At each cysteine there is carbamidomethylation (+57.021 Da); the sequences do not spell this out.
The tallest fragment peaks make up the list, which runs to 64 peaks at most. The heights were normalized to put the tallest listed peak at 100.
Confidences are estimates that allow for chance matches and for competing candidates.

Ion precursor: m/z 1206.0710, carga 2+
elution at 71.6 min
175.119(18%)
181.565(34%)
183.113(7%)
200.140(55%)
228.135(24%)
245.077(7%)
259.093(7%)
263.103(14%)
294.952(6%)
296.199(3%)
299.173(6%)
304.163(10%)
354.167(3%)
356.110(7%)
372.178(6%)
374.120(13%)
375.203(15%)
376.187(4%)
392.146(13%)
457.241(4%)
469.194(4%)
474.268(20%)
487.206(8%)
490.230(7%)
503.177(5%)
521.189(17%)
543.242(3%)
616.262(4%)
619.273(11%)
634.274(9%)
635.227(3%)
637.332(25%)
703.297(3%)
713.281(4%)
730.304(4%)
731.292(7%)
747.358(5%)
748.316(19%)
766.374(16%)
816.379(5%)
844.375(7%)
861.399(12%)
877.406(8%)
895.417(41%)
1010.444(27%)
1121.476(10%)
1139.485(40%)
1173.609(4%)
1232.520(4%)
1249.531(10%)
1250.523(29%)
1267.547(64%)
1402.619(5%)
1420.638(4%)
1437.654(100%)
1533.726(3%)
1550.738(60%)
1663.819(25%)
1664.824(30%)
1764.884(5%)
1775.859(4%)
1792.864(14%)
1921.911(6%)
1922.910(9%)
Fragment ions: 1437.654: y(10); 1267.547: y(9); 1550.738: y(11); 200.140: a(2); 895.417: y(6); 1139.485: y(8); 1664.824: y(12) iso1; 1250.523: y(9)-NH3; 1010.444: y(7); 637.332: y(4); 1663.819: y(12); 228.135: b(2); 474.268: y(3); 748.316: b(6); 175.119: y(1); 521.189: internal FDEE; 766.374: y(5); 375.203: b(3); 1792.864: y(13); 263.103: internal FD; 374.120: internal DEE; 392.146: internal FDE; 861.399: b(7); 619.273: b(5); 304.163: y(2); 1249.531: y(9)-H2O; 1121.476: y(8)-H2O; 1922.910: y(14) iso1; 634.274: y(9)(2+); 877.406: y(6)-H2O; 487.206: internal DEEL; 245.077: internal DE; 844.375: b(7)-NH3; 490.230: b(4); 356.110: internal DEE-H2O; 259.093: internal EE; 731.292: b(6)-NH3; 372.178: internal EEL; 1921.911: y(14); 299.173: internal K[Acetyl]Q; 376.187: internal IFD; 1420.638: y(10)-NH3; 730.304: b(6)-H2O; 457.241: y(3)-NH3; 543.242: internal K[Acetyl]QED; 354.167: internal EEL-H2O
Candidates: {"NIFDEELLK[Acetyl]QEDEEYK[Acetyl]ER": "fairly confident"}
Modified residues: acetylation on K9 and acetylation on K16
Calculated mass: 2410.1176 Da
Precursor mass error: +4.1 ppm
Share of listed intensity explained: 89%
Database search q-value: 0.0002
Order not shown by the fragments: N1-I2

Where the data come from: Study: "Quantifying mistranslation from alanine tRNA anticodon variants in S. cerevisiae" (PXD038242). Species of origin: Saccharomyces cerevisiae. The study measures how much alanine is wrongly incorporated into yeast proteins when cells express one of 57 alanine tRNAs with altered anticodons. Each strain carries a single-copy plasmid with one tRNA variant under doxycycline induction, and the proteome is analysed by LC-MS/MS to detect substitutions of the codon-specified amino acid by alanine. Sample details: material: cells; medium: medium lacking leucine and uracil. The digest was prepared with trypsin. Spectra from Orbitrap Eclipse, fragmentation method HCD.